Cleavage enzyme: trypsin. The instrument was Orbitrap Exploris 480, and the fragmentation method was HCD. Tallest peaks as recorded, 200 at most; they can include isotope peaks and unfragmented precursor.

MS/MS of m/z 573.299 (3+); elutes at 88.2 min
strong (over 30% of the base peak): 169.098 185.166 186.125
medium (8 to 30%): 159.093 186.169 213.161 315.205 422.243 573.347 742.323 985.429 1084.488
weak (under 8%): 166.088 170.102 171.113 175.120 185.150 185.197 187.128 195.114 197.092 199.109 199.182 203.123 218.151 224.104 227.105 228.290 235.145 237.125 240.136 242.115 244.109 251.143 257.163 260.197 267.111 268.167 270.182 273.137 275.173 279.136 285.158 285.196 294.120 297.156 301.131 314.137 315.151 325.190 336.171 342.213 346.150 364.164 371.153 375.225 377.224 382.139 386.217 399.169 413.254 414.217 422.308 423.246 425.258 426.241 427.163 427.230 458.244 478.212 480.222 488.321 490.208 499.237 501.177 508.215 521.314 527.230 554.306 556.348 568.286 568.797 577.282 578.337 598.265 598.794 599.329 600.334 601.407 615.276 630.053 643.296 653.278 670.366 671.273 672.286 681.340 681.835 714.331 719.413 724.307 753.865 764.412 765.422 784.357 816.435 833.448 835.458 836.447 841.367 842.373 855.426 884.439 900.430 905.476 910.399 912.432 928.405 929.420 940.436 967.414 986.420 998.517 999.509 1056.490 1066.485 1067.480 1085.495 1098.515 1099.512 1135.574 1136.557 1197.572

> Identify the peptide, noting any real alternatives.
VIGSPEHYAWGVK(cam)AF, probable, 90%

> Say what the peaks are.
- y1, 166.088
- y2, 237.125
- y3, 422.243
- y4, 521.314
- y5, 578.337
- y6, 764.412
- y7, 835.458
- y8, 998.517
- y9, 1135.574
- y9^2+, 568.286
- y11^2+, 681.340
- b2, 213.161
- b3, 270.182
- b11, 1197.572
- a2, 185.166
- internal-GSP-H2O, 224.104
- internal-GSP, 242.115
- internal-SPE, 314.137
- internal-GVK(cam), 342.213
- internal-PEH, 364.164
- internal-GVK(cam)A, 413.254
- internal-AWGV, 414.217
- internal-YAWG, 478.212
- internal-PEHY, 527.230
- internal-PEHYA, 598.265
- immonium W, 159.093
- a2 13C, 186.169
- y3 13C, 423.246
- y11^2+ 13C, 681.835
- y6 13C, 765.422

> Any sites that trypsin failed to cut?
Zero missed sites.

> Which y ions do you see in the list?
y1, y2, y3, y4, y5, y6, y7, y8, y9 and y11.

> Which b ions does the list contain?
b2, b3 and b11.